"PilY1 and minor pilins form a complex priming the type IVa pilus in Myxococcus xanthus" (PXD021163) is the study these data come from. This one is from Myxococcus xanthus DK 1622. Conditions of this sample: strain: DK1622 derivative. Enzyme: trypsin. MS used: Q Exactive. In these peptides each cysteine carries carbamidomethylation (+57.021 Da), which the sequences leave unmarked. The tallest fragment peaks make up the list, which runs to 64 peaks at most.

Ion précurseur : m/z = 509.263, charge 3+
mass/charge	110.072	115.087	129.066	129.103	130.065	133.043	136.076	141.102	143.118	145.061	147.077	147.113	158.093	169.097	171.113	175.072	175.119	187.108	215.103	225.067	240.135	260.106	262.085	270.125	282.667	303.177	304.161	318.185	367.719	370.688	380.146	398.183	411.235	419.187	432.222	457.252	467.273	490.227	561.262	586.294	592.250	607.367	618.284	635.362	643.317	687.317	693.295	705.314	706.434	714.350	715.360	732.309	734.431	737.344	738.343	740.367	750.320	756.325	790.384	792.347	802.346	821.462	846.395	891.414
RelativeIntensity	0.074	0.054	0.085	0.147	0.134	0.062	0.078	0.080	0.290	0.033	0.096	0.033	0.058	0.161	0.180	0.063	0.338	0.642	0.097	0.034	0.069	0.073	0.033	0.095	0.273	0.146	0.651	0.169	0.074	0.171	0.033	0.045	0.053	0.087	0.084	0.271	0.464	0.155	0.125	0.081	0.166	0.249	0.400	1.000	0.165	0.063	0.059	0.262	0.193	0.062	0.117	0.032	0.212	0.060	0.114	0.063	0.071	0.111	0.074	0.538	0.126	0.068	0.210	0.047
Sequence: ARPAAPAVSSGAADER [99%]
Modified residues: none; Chemical formula: C62H104N22O23; From protein: Dihydrolipoamide acetyltransferase component of pyruvate dehydrogenase complex (MXAN_4217, Q1D4N1); Species: Myxococcus xanthus; Order taken from the database: A1-A5
Fragment matches: internal GA = 129.066, internal PA-CO = 141.102, internal AV-CO = 143.118, internal SG = 145.061, internal SS-CO = 147.077, y1-NH3 = 158.093, internal PA = 169.097, internal AV = 171.113, internal SS = 175.072, y1 = 175.119, internal VS = 187.108, internal PAA = 240.135, b6++ = 282.667, y2 = 304.161, b7++ = 318.185, b8++ = 367.719, b9++ = 411.235, y3 = 419.187, b5 = 467.273, y4 = 490.227, y5 = 561.262, a7 = 607.367, y6 = 618.284, b7 = 635.362, y7 = 705.314, a8 = 706.434, b8 = 734.431, y8 = 792.347, b9 = 821.462, y9 = 891.414
Probably co-isolated: QWTCNSGTCEQR/3 at m/z 509.54, with y2 = 303.177, y3 = 432.222, y4 = 592.250, y5 = 693.295, y6 = 750.320